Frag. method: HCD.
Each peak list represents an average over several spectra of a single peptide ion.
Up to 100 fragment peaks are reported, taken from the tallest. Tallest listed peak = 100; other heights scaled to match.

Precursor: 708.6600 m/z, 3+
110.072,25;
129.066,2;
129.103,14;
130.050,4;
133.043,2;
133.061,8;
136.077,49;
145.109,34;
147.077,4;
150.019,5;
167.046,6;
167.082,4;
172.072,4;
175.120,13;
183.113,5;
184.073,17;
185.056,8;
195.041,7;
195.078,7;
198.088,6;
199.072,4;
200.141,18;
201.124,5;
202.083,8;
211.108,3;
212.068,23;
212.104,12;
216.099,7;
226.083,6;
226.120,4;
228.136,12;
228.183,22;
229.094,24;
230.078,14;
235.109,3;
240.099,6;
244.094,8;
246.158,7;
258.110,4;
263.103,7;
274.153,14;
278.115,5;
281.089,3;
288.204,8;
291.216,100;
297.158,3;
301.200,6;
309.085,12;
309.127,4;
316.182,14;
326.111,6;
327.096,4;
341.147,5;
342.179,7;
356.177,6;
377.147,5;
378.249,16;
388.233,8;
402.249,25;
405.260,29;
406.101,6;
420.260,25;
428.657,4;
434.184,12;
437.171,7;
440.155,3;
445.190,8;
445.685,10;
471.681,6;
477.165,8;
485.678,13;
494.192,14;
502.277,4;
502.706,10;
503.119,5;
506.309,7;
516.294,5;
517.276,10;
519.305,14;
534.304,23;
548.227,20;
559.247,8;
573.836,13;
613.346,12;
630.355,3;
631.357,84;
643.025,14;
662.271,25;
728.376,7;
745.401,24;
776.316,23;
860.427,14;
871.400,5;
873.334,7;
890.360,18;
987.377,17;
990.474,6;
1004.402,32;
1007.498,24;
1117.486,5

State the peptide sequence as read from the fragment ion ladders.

The precursor is at m/z 708.6600, its charge is 3+, and its neutral mass is 2122.958 Da.

y ladder from the C-terminus, baseline water + proton = 19.018:
y1 291.216: +272.198 = K(+144.10)
y2 420.260: +129.044 = E
y3 534.304: +114.044 = N
y4 631.357: +97.053 = P
y5 745.401: +114.044 = N
y6 860.427: +115.026 = D
y7 1007.498: +147.071 = F
Remaining mass between the last y ion and MH+: 1116.47 = an open gap

b series (read from the N-terminus; start 1.007, a proton):
b1 274.153: +273.146 = E with the terminal +144.10
b ion 434.184: +160.031 = tentatively C + G, order unknown
b ion 548.227: +114.043 = N
b ion 662.271: +114.044 = N
b ion 776.316: +114.045 = N
b ion 890.360: +114.044 = N
b ion 1004.402: +114.042 = N
b ion 1117.486: +113.084 = L/I

From these steps alone: (itraq4)-E{160.031}NNNNNLFDNPNEK(itraq4). Read L as L or I.

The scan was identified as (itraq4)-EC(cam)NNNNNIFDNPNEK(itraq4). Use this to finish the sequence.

160.031 Da is C(cam), whose residues add up to 160.031.
The peptide's calculated mass is 2122.958 Da.

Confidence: firm
What each peak is: 291.216 = y1, 420.260 = y2, 534.304 = y3, 631.357 = y4, 316.182 = y4++, 745.401 = y5, 860.427 = y6, 1007.498 = y7, 274.153 = b1, 434.184 = b2, 548.227 = b3, 662.271 = b4, 776.316 = b5, 890.360 = b6, 1004.402 = b7, 1117.486 = b8, 402.249 = y2-H2O, 516.294 = y3-H2O, 517.276 = y3-NH3, 613.346 = y4-H2O, 728.376 = y5-NH3, 990.474 = y7-NH3, 873.334 = b6-NH3, 987.377 = b7-NH3, 246.158 = a1, 200.141 = NI-CO internal, 202.083 = DN-CO internal, 212.104 = NP internal, 216.099 = NE-CO internal, 226.083 = NE-H2O internal, 228.136 = NI internal, 229.094 = NN internal, 230.078 = DN internal, 235.109 = FD-CO internal, 244.094 = NE internal, 263.103 = FD internal, 341.147 = PNE internal, 342.179 = NNI internal, 377.147 = FDN internal, 133.043 = imm(C(cam)), 145.109 = whole tag